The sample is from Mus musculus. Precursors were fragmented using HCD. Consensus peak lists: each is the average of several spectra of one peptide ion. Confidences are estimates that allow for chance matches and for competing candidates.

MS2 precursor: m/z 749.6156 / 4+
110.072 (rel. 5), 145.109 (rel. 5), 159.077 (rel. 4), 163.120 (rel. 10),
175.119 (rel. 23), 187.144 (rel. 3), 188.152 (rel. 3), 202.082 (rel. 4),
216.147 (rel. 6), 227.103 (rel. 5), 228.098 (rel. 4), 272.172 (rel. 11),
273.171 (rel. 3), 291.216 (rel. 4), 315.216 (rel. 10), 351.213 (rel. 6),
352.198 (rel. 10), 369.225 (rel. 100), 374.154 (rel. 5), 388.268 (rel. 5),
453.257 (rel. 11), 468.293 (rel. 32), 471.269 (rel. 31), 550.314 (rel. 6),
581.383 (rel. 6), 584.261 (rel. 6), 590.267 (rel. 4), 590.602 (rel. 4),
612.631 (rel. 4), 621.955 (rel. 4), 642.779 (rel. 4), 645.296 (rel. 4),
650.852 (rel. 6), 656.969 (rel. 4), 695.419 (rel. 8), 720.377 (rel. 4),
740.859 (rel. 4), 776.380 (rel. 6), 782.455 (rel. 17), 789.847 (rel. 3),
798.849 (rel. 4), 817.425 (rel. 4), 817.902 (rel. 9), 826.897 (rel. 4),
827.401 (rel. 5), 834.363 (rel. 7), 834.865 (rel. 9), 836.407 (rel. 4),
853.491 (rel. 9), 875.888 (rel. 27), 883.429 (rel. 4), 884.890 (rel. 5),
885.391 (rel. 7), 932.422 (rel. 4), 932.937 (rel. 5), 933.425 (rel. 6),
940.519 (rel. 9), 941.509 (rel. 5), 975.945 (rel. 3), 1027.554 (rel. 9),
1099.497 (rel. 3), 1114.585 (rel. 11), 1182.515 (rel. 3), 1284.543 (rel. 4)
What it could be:
- [iTRAQ4plex]-AVSS[Phospho]PPTS[Phospho]PRPGSAATISSSASNIVPPR (moderate)
- [iTRAQ4plex]-AVS[Phospho]SPPTS[Phospho]PRPGSAATISSSASNIVPPR (very low)
- [iTRAQ4plex]-AVSS[Phospho]PPT[Phospho]SPRPGSAATISSSASNIVPPR (very low)
The doubt is over which residue is modified.
Fragment assignments for the leading candidate:
tag ion	145.109
int. SA	159.077
y1+	175.119
a1+	188.152
int. SN	202.082
b1+	216.147
y2+	272.172
y2+ M+1	273.171
b2+	315.216
y3-H2O+	351.213
y3-NH3+	352.198
y3+	369.225
y4+	468.293
b4-H3PO4+	471.269
y5+	581.383
b10++	642.779
y6+	695.419
y7+	782.455
b14-H2O++	789.847
b14++	798.849
b15++	834.363
b15++ M+1	834.865
y8+	853.491
b16-H2O++	875.888
b16++	884.890
b16++ M+1	885.391
b17-H2O++	932.422
b17-H2O++ M+1	932.937
b8-H3PO4+	933.425
y9+	940.519
y9+ M+1	941.509
b18-H2O++	975.945
y10+	1027.554
y11+	1114.585
b10+	1284.543